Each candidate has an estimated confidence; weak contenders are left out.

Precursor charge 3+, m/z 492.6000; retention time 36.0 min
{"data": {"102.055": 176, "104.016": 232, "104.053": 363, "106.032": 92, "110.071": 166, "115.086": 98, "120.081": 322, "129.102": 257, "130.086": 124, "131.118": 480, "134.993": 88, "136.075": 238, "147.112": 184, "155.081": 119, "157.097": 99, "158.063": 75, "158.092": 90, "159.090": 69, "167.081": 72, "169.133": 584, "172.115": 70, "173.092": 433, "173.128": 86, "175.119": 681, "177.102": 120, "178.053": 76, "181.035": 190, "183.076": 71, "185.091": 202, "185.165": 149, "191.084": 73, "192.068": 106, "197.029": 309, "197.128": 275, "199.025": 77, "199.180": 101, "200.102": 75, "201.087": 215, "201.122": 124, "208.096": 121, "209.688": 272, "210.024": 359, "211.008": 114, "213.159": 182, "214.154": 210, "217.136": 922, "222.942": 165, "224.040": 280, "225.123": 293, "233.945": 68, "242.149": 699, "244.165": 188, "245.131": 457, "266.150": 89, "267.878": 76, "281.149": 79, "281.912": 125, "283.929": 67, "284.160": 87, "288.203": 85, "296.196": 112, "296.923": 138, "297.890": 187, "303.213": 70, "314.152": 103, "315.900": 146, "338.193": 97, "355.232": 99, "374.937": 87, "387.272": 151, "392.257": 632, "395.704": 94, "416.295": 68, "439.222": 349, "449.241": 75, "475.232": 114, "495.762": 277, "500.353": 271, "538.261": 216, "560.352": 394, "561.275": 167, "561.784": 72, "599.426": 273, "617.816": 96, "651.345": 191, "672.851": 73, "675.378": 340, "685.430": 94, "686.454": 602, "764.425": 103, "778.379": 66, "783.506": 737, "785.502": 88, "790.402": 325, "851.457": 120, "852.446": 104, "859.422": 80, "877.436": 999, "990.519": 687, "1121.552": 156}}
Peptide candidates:
- IQLMLSDDGSLKR | high
Modifications: none | Molecular formula: C62H110N18O21S | Mass error: -2.2 ppm | Cleavages seen: 10 of 12 | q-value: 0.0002 | Precursor neutral mass: 1474.778 Da | Order taken from the database: I1-Q2, G9-S10
Annotated peaks: 175.119 -> y1; 303.213 -> y2; 416.295 -> y3; 560.352 -> y5; 675.378 -> y6; 338.193 -> y6^2+; 790.402 -> y7; 395.704 -> y7^2+; 877.436 -> y8; 439.222 -> y8^2+; 990.519 -> y9; 495.762 -> y9^2+; 1121.552 -> y10; 561.275 -> y10^2+; 617.816 -> y11^2+; 242.149 -> b2; 355.232 -> b3; 651.345 -> b12^2+; 158.092 -> y1-NH3; 859.422 -> y8-H2O; 672.851 -> y12-H2O^2+; 225.123 -> b2-NH3; 214.154 -> a2; 104.053 -> imm M

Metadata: Protein digestion was performed with trypsin. Spectra were acquired on Q Exactive HF.